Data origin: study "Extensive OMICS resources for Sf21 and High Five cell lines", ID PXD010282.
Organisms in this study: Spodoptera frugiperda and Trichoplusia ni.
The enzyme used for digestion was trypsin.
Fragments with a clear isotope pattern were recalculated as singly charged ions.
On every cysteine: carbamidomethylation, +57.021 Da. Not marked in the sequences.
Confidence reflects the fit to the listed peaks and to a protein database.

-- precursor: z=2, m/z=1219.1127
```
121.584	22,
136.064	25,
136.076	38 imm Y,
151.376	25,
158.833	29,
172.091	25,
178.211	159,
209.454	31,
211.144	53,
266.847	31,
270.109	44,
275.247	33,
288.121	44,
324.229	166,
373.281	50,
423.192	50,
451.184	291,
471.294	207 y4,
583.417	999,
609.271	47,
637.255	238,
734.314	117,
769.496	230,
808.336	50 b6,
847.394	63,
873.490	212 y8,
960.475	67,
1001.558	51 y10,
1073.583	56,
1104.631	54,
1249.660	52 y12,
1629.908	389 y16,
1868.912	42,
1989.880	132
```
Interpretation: YSNEQWPVLAFTGAPASFPVQK
Certainty: tentative
Alternatives: -